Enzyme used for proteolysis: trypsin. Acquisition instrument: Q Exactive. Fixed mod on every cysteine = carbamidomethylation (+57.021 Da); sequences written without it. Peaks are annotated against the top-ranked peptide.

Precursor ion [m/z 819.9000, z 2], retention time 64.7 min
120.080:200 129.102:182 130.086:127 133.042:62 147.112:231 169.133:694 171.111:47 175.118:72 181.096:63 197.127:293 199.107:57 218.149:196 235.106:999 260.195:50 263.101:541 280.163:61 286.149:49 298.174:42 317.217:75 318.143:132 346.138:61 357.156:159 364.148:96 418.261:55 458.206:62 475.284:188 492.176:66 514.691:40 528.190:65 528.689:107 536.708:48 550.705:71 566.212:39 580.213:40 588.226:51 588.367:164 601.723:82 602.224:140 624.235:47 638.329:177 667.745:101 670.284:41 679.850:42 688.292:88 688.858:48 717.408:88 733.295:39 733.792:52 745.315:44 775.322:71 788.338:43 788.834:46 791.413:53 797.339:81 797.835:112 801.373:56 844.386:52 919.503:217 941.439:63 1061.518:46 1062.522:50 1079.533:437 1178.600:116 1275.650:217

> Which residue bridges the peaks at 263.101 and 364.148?
The spacing comes out at 101.047. That corresponds to threonine (T), residue mass 101.048.

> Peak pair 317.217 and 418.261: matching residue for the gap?
The difference is 101.044, which corresponds to threonine (T), residue mass 101.048.

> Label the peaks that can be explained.
* 147.112 = y1 +K
* 218.149 = y2 +A
* 317.217 = y3 +V
* 418.261 = y4 +T
* 475.284 = y5 +G
* 588.367 = y6 +L
* 717.408 = y7 +E
* 919.503 = y9 +TT
* 1079.533 = y10 +C
* 1178.600 = y11 +V
* 1275.650 = y12 +P
* 638.329 = y12 2+
* 688.858 = y13 2+ +T
* 263.101 = b2 +DF
* 364.148 = b3 +T
* 129.102 = y1-H2O
* 130.086 = y1-NH3
* 1061.518 = y10-H2O
* 679.850 = y13-H2O 2+
* 346.138 = b3-H2O
* 235.106 = a2
* 169.133 = PV-CO internal
* 171.111 = LG internal
* 181.096 = TP-H2O internal
* 197.127 = PV internal
* 199.107 = TP internal
* 280.163 = TPV-H2O internal
* 298.174 = TPV internal
* 357.156 = PVC internal
* 458.206 = TPVC internal
* 492.176 = CTTE internal
* 688.292 = PVCTTE internal
* 120.080 = Imm-F
* 133.042 = Imm-C(cam)
* 1062.522 = y10-H2O isotope

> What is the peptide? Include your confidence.
DFTPVCTTELGTVAK
Certainty: near certain
Also possible: n/a

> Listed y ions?
y1, y2, y3, y4, y5, y6, y7, y9, y10, y11, y12 and y13.

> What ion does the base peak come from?
The peak at m/z 235.106 is a2: the first 2 residues (DF), charge 1+, minus CO.

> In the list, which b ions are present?
b2 and b3.

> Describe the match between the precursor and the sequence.
Computed m/z 819.9058, giving -7.1 ppm error.